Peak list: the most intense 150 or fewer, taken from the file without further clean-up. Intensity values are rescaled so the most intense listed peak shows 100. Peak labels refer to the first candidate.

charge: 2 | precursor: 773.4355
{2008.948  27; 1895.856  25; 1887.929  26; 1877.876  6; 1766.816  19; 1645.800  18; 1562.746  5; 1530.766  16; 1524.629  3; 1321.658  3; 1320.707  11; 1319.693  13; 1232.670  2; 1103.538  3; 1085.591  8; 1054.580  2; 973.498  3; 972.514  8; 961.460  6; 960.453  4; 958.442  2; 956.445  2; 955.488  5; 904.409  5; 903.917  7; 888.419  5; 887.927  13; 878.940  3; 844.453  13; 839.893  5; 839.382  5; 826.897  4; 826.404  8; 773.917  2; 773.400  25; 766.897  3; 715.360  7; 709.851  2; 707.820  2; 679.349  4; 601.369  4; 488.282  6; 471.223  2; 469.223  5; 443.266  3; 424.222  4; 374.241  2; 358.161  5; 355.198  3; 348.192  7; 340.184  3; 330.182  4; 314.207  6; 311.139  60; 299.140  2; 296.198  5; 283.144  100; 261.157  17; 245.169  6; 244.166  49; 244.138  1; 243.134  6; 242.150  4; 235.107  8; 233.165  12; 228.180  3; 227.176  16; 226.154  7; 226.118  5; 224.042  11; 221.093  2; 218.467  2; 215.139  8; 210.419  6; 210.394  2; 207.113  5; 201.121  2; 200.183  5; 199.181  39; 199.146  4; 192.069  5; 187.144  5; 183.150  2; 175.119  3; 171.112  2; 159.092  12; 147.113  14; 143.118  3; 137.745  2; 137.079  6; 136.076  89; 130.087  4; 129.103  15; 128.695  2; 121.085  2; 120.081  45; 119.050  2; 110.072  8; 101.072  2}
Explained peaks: no ion series assigned
Interpretation: unidentified

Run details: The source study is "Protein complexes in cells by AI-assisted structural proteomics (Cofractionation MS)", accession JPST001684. The sample material stems from Bacillus subtilis subsp. subtilis str. 168. Conditions of this sample: strain: 168. The peptides result from digestion with trypsin. Instrument | Q Exactive.